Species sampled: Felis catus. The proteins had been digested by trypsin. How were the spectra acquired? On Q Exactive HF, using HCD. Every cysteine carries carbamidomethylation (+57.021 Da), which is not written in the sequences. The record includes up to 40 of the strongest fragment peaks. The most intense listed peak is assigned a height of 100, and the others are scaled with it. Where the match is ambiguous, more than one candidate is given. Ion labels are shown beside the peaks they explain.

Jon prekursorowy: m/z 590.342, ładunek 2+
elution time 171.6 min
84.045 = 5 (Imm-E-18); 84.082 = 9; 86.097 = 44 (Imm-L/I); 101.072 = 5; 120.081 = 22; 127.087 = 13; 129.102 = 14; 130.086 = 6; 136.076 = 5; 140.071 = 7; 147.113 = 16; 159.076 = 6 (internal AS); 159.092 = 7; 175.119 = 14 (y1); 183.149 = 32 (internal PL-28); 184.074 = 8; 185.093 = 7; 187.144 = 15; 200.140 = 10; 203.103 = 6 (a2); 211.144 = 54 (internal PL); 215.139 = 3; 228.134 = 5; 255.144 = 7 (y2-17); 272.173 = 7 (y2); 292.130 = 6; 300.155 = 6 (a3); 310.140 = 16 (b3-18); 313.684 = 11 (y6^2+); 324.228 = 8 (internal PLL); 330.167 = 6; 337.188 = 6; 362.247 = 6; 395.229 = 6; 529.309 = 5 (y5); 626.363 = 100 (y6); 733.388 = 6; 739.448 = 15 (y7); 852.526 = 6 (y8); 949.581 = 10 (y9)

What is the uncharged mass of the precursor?
That works out to 1178.669 Da: (m/z − 1.00728) × 2.

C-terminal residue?
The residue is arginine (R).

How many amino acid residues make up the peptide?
11 residues.

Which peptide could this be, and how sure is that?
ETPLLPASVPR (prob. 0.99)

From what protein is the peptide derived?
Protein phosphatase 6 regulatory subunit 2 (PPP6R2, A0ABI7YB02), residues 836 to 846.

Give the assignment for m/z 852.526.
mz=852.526; ion=y8; description=the last 8 residues (LLPASVPR), charge 1+

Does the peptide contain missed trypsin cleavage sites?
None.